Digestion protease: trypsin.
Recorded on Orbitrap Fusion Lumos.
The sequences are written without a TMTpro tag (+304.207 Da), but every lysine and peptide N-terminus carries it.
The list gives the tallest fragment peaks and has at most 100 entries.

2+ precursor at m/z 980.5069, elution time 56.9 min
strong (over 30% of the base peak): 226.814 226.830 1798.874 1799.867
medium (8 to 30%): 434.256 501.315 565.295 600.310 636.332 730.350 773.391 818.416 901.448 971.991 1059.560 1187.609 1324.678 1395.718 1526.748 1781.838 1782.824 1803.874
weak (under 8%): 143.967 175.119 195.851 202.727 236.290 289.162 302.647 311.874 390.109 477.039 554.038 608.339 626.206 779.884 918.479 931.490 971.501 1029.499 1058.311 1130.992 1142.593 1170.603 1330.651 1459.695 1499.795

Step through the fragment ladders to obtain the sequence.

Precursor m/z = 980.5069, charge = 2+, neutral mass = 1958.999 Da.

y-ion ladder, read starting at the C-terminus, from H2O plus a proton (19.018):
y1 175.119: +156.101 = R
y2 289.162: +114.043 = N
y4 501.315: +212.153 = a gap, perhaps L/I + V
y? 818.416: +317.101 = a gap, perhaps M + W
y? 1059.560: +241.144 = a gap, perhaps L/I + Q
y? 1187.609: +128.049 = Q
y? 1324.678: +137.069 = H
y? 1395.718: +71.040 = A
y? 1526.748: +131.030 = M
Gap from the last y ion to MH+: 433.26 = E with the terminal +304.21

b ladder, read from the N-terminal end, beginning with a proton (1.007):
b1 434.256: +433.249 = E with the terminal +304.21
b2 565.295: +131.039 = M
b3 636.332: +71.037 = A
b4 773.391: +137.059 = H
b5 901.448: +128.057 = Q
b6 1029.499: +128.051 = Q
b7 1142.593: +113.094 = L/I
b9 1330.651: +188.058 = a gap, perhaps G + M
b10 1459.695: +129.044 = E

Reading, N- to C-terminus: EMAHQQL<gap 188.058>E<gap 212.153>NR (unresolved stretches are given as masses). L stands for leucine or isoleucine, which have the same mass.

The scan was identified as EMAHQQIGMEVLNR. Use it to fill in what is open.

The gap of 188.058 is GM, calculated 188.062.
The gap of 212.153 is VL, calculated 212.152.
Total: 1958.999 Da calculated, 1958.999 Da from the precursor.

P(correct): 99%
Assignments: 175.12 (y1); 289.16 (y2); 434.26 (b1); 501.32 (y4); 565.30 (b2); 600.31 (b8²⁺); 608.34 (a3); 636.33 (b3); 730.35 (b10²⁺); 773.39 (b4); 779.88 (b11²⁺); 818.42 (y7); 901.45 (b5); 971.50 (precursor-H2O²⁺); 971.99 (precursor-NH3²⁺); 1029.50 (b6); 1059.56 (y9); 1142.59 (b7); 1187.61 (y10); 1324.68 (y11); 1330.65 (b9); 1395.72 (y12); 1459.70 (b10); 1526.75 (y13)